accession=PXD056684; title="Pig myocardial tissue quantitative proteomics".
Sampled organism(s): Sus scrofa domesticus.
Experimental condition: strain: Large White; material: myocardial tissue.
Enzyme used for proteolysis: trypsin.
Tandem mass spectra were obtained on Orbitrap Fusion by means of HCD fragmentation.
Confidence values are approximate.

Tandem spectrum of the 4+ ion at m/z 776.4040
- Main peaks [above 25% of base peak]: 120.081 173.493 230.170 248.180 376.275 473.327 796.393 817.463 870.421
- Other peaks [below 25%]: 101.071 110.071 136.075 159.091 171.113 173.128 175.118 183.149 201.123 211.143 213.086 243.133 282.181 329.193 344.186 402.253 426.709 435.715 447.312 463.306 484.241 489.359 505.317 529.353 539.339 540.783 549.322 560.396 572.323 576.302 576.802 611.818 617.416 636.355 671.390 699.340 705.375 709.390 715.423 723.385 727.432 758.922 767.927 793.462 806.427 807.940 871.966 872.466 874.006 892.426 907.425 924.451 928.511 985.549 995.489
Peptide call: [TMT6plex]-ATFSSM[Oxidation]PLAASISAVSLEVAQPGPSEGPR - highly likely
Chemical formula: C132[13C]4H221N34[15N]O45S | Calculated mass: 3101.5906 Da | Mass error: -1.2 ppm | Backbone bonds with an ion: 11 of 28 | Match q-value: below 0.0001 | Precursor neutral mass: 3101.587 Da | Residues the ladder does not order: A1-T2, P7-V19, G23-E26, G27-P28
Assignments: {"imm(Q)": 101.071, "imm(F)": 120.081, "y_1": 175.118, "intact tag": 230.170, "int PLA": 282.181, "y_3": 329.193, "b_2": 402.253, "b_3": 549.322, "b_4": 636.355, "y_7": 699.340, "b_5-18": 705.375, "b_5": 723.385, "y_8": 796.393, "b_6-64": 806.427, "b_6": 870.421, "y_9-17": 907.425, "y_9": 924.451, "y_10": 995.489}